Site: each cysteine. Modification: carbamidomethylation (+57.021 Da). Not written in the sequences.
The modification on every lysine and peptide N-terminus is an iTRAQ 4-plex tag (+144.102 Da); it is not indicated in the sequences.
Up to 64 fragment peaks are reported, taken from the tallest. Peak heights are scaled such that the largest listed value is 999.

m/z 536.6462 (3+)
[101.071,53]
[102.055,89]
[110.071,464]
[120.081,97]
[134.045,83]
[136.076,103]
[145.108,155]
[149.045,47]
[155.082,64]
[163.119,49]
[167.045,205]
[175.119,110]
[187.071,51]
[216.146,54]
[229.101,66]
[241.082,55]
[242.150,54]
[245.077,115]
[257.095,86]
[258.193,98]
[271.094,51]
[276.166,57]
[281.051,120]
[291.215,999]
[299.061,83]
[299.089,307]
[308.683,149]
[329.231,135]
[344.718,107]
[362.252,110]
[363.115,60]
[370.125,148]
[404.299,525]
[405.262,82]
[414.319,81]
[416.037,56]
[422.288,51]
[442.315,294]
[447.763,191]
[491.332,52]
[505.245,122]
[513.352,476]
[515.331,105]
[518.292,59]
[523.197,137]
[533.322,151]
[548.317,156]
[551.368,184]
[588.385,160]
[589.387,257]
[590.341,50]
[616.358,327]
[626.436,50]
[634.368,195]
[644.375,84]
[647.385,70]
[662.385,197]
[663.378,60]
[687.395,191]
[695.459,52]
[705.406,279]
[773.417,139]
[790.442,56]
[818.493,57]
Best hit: LFQTALQEEIK (99%)
Monoisotopic mass: 1606.9174 Da
Precursor error: -0.4 ppm
Share of listed intensity explained: 41%
Backbone bonds with an ion: 9 of 10
Taxon: Mus musculus
Order not fixed by the main ion series: none
Assigned peaks: 101.07 Imm-Q | 102.06 Imm-E | 120.08 Imm-F | 145.11 whole tag | 258.19 b1 | 291.22 y1 | 404.30 y2 | 405.26 b2 | 515.33 y3-H2O | 533.32 b3 | 616.36 b4-H2O | 634.37 b4 | 644.38 y4-H2O | 662.39 y4 | 687.40 b5-H2O | 705.41 b5 | 773.42 y5-NH3 | 790.44 y5 | 818.49 b6

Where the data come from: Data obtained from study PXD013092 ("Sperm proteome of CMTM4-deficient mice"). Material from Mus musculus was analysed. The sample: material: sperm; itraq mix: Cmtm4 knockout and wild type. Digestion protease: trypsin. Analysis was carried out on Q Exactive.